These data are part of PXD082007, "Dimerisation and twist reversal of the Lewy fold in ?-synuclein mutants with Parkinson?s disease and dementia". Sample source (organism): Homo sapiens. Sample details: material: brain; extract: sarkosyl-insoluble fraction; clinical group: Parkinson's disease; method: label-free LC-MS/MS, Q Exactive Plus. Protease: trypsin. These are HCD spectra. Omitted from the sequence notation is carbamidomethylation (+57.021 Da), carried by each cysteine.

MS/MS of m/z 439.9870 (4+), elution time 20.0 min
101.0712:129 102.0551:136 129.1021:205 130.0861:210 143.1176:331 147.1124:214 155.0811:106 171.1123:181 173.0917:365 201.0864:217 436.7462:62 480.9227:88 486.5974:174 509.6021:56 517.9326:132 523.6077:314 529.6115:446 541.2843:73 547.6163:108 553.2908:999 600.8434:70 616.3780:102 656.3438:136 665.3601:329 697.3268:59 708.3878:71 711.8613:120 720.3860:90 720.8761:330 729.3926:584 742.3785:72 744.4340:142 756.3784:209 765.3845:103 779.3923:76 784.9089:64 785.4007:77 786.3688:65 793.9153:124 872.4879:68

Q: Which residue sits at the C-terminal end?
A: K (lysine).

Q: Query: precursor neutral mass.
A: 1755.919 Da, the result of (m/z minus 1.00728) times 4.

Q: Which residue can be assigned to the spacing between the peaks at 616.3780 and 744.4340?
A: That is a gap of 128.0560, so it matches glutamine (Q) (residue mass 128.0586).

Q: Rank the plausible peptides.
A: VAEQERTAQQLRAEK
Estimated probability: 0.99

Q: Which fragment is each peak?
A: 101.0712 -> immonium Q, 102.0551 -> immonium E, 129.1021 -> y1-H2O, 130.0861 -> y1-NH3, 143.1176 -> a2, 147.1124 -> y1, 155.0811 -> int TA-H2O, 171.1123 -> b2, 173.0917 -> int TA, 201.0864 -> int AE, 436.7462 -> y7 2+, 486.5974 -> y12 3+, 529.6115 -> y13 3+, 553.2908 -> y14 3+, 600.8434 -> y10 2+, 616.3780 -> y5, 665.3601 -> y11 2+, 720.3860 -> y12-H2O 2+, 720.8761 -> y12-NH3 2+, 729.3926 -> y12 2+, 744.4340 -> y6, 784.9089 -> y13-H2O 2+, 785.4007 -> y13-NH3 2+, 793.9153 -> y13 2+, 872.4879 -> y7

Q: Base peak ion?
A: What appears at m/z 553.2908 is y14 3+, namely the last 14 residues (AEQERTAQQLRAEK), charge 3+.